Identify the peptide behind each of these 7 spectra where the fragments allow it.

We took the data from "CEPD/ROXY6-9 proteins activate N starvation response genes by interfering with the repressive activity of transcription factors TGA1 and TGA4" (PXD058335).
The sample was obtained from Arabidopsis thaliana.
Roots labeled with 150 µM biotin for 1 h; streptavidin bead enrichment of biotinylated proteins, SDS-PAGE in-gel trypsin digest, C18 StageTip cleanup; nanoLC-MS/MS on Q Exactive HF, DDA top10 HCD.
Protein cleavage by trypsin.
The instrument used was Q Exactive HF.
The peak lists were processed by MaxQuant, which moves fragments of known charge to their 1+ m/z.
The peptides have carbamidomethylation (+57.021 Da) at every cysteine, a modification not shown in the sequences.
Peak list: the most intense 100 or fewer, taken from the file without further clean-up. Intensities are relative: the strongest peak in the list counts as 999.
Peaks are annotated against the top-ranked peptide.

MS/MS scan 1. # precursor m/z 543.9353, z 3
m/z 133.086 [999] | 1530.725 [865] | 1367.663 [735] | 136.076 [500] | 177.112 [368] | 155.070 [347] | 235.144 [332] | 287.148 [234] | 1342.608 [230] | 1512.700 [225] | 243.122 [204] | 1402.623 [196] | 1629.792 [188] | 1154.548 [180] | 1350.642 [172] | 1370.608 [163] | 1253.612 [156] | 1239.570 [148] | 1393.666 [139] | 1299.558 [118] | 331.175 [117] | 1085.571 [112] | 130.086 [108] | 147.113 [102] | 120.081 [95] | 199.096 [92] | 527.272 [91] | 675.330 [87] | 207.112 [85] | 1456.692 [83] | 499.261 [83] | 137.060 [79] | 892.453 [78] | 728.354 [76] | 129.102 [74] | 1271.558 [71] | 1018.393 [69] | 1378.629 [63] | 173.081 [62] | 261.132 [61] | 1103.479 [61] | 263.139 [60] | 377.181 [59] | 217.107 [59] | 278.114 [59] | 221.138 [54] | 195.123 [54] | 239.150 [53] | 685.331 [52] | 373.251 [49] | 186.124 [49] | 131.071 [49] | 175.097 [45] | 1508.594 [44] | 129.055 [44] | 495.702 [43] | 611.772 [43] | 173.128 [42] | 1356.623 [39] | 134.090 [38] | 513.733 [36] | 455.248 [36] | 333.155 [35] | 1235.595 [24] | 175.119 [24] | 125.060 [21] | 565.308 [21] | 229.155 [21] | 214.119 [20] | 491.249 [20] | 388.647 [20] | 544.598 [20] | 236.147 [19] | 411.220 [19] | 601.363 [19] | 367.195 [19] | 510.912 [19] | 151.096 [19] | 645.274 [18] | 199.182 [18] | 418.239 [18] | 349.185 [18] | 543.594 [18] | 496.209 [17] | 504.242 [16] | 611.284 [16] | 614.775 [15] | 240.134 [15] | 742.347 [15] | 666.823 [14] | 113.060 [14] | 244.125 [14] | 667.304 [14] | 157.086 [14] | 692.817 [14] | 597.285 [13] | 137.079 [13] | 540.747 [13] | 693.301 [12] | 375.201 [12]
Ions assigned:
120.081  immonium F
129.102  y_1-H2O
130.086  y_1-NH3
136.076  immonium Y
137.079  immonium Y M+1
147.113  y_1
186.124  int. NV-CO
214.119  int. NV
235.144  a_2
236.147  a_2 M+1
240.134  int. PAA
263.139  b_2
278.114  int. YN
349.185  a_3
377.181  b_3
504.242  y_9++
510.912  y_13+++
675.330  y_12-H2O++
1018.393  b_8
1154.548  y_10
1235.595  y_11-H2O
1253.612  y_11
1299.558  b_11
1342.608  a_12
1350.642  y_12-NH3
1367.663  y_12
1370.608  b_12
1512.700  y_13-H2O
1530.725  y_13
1629.792  precursor
Candidates, best first:
#1 VYNVFDNQLPAALK with a calcium ion in place of two protons (+37.947 Da); the site is not settled (high, 90%)

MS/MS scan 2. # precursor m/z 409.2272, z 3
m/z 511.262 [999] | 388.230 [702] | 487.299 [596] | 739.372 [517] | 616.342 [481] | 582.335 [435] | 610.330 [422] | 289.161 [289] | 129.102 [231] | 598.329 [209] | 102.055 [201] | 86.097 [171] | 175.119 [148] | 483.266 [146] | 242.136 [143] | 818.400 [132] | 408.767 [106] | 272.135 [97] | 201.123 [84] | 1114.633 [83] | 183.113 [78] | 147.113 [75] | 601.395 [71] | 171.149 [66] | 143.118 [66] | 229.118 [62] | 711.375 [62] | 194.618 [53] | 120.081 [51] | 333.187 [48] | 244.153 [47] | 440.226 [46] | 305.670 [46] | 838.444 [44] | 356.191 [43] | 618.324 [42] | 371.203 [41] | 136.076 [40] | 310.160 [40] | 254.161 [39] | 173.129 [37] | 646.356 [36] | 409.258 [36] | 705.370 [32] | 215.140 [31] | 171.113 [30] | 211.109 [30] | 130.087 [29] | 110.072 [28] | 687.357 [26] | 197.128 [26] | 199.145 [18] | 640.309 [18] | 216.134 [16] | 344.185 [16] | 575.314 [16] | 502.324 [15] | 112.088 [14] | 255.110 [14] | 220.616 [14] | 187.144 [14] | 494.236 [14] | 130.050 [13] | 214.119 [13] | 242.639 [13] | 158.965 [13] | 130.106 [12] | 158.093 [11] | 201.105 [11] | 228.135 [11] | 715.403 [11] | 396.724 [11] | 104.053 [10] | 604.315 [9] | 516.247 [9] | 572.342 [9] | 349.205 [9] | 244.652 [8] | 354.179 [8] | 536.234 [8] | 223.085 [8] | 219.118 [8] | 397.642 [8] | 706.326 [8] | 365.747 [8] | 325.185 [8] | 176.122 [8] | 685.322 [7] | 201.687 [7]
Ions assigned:
102.055  immonium E
112.088  immonium R-NH3
143.118  int. AV-CO
158.093  y_1-NH3
171.113  int. AV
171.149  int. VV-CO
175.119  y_1
176.122  y_1 M+1
194.618  y_3++
199.145  int. VV
201.123  int. VE-CO
211.109  int. VE-H2O
214.119  int. VN
220.616  b_4++
228.135  int. GAV
229.118  int. VE
244.153  y_4++
244.652  y_4++ M+1
254.161  b_2
272.135  y_2-NH3
289.161  y_2
305.670  b_6++
349.205  y_6-H2O++
371.203  y_3-NH3
388.230  y_3
440.226  b_4
483.266  a_5
487.299  y_4
494.236  b_5-NH3
511.262  b_5
582.335  a_6
598.329  y_5-H2O
610.330  b_6
616.342  y_5
711.375  a_7
715.403  y_6
739.372  b_7
838.444  b_8
Candidates, best first:
#1 PREGAVEVVNR (very high, 99%)
Intensity explained: 76% | Cleavages seen: 8 of 10 | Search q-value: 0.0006 | Protein's organism: Arabidopsis thaliana | Order not shown by the fragments: P1-R2, E3-G4

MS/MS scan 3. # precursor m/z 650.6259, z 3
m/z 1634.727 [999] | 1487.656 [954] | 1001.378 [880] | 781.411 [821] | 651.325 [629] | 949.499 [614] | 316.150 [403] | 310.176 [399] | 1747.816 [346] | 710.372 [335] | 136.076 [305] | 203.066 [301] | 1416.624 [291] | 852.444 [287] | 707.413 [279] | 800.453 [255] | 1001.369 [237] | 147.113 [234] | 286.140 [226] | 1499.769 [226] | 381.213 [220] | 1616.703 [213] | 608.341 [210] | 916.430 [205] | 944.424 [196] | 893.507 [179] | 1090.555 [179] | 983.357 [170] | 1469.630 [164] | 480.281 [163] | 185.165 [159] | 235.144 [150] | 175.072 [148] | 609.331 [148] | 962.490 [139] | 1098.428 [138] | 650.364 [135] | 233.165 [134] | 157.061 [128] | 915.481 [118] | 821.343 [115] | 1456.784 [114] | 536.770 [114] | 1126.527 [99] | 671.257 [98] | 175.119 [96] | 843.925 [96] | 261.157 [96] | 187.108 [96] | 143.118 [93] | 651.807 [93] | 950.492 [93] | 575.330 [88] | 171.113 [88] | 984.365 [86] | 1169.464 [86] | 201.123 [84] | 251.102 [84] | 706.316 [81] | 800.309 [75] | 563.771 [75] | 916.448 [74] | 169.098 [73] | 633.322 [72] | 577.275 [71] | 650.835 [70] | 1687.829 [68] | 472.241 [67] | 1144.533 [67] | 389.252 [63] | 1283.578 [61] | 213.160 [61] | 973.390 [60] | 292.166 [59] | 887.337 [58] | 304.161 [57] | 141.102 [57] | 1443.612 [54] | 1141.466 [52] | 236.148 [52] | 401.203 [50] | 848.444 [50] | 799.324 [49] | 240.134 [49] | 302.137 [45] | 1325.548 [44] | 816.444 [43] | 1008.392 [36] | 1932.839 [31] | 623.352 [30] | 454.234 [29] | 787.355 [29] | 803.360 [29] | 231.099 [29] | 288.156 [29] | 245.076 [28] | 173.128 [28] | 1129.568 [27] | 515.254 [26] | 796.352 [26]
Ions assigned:
136.076  immonium Y
141.102  int. PA-CO
143.118  int. VA-CO
147.113  y_1
169.098  int. PA
171.113  int. VA
175.072  a_2
203.066  b_2
231.099  int. TE
233.165  int. LF-CO
240.134  int. PAA
261.157  int. LF
288.156  a_3
292.166  y_2-H2O
302.137  int. ATE
310.176  y_2
316.150  b_3
381.213  y_3
401.203  int. ATEV
480.281  y_4
609.331  y_5
671.257  b_6
710.372  y_6
781.411  y_7
800.309  b_7
852.444  y_8
887.337  b_8
949.499  y_9
973.390  a_9
983.357  b_9-H2O
984.365  b_9-H2O M+1
1001.378  b_9
1098.428  b_10
1169.464  b_11
1416.624  y_13
1487.656  y_14
1616.703  y_15-H2O
1634.727  y_15
1747.816  y_16
Candidates, best first:
#1 SDLFADESNPAATEVAYK and a sodium ion in place of a proton (+21.982 Da), position not fixed by the fragments (high, 90%)

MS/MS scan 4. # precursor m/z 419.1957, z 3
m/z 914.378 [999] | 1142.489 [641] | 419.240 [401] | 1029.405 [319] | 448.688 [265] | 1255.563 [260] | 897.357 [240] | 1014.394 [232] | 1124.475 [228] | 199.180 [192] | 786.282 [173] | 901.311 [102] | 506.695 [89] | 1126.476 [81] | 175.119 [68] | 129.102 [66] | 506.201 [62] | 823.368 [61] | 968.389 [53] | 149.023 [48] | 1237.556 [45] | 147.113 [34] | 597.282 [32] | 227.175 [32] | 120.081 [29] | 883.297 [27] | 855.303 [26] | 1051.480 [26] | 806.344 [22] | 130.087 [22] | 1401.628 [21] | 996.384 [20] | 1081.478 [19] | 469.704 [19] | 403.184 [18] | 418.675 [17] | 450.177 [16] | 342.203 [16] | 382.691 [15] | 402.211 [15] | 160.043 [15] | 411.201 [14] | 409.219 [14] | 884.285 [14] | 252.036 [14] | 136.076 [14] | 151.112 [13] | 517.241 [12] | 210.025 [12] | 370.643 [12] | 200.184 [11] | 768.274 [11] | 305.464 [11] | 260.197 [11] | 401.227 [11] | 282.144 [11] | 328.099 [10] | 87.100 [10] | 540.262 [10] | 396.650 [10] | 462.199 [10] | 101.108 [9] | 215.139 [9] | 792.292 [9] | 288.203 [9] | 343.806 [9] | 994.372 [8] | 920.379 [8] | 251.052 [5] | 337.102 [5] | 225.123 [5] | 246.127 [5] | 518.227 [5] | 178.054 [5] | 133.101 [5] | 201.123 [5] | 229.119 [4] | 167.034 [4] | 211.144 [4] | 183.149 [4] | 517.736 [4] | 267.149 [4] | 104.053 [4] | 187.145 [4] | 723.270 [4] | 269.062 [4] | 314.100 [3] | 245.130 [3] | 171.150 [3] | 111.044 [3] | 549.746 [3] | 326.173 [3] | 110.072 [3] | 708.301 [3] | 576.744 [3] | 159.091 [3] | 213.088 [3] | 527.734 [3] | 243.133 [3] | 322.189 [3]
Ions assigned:
101.108  immonium K
104.053  immonium M
129.102  y_1-H2O
130.087  y_1-NH3
147.113  y_1
183.149  int. PL-CO
199.180  a_2
200.184  a_2 M+1
201.123  int. ID-CO
211.144  int. PL
213.088  int. DP
227.175  b_2
229.119  int. ID
245.130  int. LM
260.197  y_2
305.464  y_7+++
326.173  int. IDP
342.203  b_3
343.806  y_8+++
448.688  y_7-H2O++
506.201  y_8-H2O++
506.695  y_8-NH3++
768.274  int. PLMD(+37.95)CL
897.357  y_7-NH3
914.378  y_7
968.389  a_8
996.384  b_8
1029.405  y_8
1124.475  y_9-H2O
1142.489  y_9
Candidates, best first:
#1 LIDPLMDCLK with a calcium ion in place of two protons (+37.947 Da); the site is not settled (high, 90%)

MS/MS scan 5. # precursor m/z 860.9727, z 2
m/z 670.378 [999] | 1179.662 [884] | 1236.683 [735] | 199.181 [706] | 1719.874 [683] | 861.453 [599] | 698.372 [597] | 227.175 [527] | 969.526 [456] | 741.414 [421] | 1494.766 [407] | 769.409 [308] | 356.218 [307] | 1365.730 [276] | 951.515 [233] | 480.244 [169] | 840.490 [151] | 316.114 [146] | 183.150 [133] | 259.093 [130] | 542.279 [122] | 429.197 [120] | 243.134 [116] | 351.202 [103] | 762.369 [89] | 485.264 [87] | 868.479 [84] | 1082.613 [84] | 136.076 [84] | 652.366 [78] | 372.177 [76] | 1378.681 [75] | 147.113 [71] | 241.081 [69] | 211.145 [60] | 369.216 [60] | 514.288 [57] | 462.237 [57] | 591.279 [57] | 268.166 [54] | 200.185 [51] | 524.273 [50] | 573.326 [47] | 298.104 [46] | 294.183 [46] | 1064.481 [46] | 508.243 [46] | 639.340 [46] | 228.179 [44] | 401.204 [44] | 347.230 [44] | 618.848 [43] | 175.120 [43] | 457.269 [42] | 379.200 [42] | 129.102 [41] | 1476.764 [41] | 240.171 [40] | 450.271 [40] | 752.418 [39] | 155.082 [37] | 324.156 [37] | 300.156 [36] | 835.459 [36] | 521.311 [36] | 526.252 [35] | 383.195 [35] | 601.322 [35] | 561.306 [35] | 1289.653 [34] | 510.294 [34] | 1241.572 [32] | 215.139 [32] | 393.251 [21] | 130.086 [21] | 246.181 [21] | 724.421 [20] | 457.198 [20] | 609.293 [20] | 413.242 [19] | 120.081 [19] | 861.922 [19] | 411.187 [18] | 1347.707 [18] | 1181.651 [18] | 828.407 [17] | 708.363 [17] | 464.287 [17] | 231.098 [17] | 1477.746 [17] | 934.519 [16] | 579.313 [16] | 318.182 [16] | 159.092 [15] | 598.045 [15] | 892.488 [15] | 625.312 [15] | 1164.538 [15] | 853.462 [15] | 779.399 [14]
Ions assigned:
129.102  y_1-H2O
130.086  y_1-NH3
147.113  y_1
155.082  int. GP
183.150  int. PI-CO
199.181  a_2
200.185  a_2 M+1
211.145  int. PI
215.139  int. IE-CO
227.175  b_2
228.179  b_2 M+1
231.098  int. ET
241.081  int. EE-H2O
243.134  int. IE
246.181  y_2
259.093  int. EE
268.166  int. GPI
298.104  int. EEG-H2O
300.156  int. T(+27.99)VA
316.114  int. EEG
324.156  int. PPE
347.230  y_3
356.218  b_3
372.177  int. IEE
413.242  int. IT(+27.99)VA
429.197  int. IEEG
457.269  a_4
485.264  b_4
510.294  int. PIT(+27.99)VA
514.288  a_5
524.273  b_5-H2O
542.279  b_5
573.326  y_5
618.848  y_12++
639.340  b_6
652.366  y_6-H2O
670.378  y_6
724.421  a_7
741.414  y_7
752.418  b_7
840.490  y_8
951.515  y_9-H2O
969.526  y_9
1082.613  y_10
1179.662  y_11
1236.683  y_12
1347.707  y_13-H2O
1365.730  y_13
1476.764  y_14-H2O
1477.746  y_14-NH3
1494.766  y_14
Candidates, best first:
#1 IIEEGPIT(+27.99)VAPPETVK (very low, 25%)
#2 none of these (moderate, 75%)

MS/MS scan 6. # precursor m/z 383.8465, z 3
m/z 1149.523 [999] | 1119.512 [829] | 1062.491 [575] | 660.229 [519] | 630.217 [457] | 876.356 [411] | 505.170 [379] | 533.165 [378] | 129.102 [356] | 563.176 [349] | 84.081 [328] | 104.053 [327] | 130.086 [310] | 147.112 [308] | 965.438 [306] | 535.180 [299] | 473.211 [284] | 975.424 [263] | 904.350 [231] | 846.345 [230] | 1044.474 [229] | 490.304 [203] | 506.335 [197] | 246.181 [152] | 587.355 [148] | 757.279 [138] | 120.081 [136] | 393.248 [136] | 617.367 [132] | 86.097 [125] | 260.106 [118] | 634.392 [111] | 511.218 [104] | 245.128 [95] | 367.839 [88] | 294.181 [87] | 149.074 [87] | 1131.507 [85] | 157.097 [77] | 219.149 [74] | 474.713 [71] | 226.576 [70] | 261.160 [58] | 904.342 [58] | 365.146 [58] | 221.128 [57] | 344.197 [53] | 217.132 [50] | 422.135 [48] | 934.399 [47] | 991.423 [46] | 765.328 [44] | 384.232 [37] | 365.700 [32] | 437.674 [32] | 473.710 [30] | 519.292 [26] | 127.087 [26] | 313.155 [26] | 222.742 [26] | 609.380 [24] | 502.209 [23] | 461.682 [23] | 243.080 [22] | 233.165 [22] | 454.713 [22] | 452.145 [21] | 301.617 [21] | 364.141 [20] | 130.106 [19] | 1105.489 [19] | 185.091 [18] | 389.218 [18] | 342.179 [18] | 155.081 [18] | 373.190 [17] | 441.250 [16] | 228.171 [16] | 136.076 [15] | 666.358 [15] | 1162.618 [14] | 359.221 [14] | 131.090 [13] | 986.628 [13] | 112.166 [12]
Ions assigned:
84.081  immonium K-NH3
120.081  immonium F
129.102  y_1-H2O
130.086  y_1-NH3
130.106  y_1-H2O M+1
131.090  y_1-NH3 M+1
147.112  y_1
157.097  a_2
185.091  b_2
228.171  y_2-H2O
246.181  y_2
294.181  y_5++
342.179  int. PPF
344.197  int. PFV
393.248  y_3
441.250  int. PPFV
454.713  y_8++
474.713  y_9-NH3++
490.304  y_4
535.180  a_6
563.176  b_6
587.355  y_5
660.229  b_7
757.279  b_8
876.356  a_9
904.350  b_9
965.438  y_9
1044.474  y_10-H2O
1062.491  y_10
1149.523  precursor
Candidates, best first:
#1 SPGPGEPPFVK with a calcium ion in place of two protons (+37.947 Da) (unlocalised) (high, 90%)

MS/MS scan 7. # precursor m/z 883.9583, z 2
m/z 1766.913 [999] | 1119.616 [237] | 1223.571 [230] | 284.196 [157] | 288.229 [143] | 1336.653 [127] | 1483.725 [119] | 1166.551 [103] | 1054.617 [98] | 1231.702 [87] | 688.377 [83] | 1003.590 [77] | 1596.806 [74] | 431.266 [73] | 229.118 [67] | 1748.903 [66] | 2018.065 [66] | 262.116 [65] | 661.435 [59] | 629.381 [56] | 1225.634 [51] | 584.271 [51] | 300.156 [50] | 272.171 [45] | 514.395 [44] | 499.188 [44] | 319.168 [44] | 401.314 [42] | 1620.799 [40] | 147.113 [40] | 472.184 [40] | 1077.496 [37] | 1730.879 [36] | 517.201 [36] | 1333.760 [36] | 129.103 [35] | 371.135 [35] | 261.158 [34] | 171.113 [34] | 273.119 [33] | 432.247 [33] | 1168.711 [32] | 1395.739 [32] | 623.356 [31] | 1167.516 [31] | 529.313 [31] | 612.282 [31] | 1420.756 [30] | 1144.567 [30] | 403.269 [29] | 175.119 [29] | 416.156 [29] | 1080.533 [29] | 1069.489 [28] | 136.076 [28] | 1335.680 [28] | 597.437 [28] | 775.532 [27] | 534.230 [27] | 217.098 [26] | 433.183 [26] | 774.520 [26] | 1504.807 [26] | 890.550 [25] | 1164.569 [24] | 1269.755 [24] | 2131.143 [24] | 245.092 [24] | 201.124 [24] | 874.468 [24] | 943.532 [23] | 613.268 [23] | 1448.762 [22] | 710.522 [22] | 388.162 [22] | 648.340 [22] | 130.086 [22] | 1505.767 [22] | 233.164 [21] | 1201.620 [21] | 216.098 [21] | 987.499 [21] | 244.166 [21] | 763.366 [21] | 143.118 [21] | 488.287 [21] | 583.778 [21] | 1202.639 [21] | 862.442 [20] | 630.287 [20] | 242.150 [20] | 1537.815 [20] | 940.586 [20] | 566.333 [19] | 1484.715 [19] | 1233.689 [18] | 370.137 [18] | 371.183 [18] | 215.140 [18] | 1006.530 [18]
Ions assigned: no assignments
Candidates, best first: unknown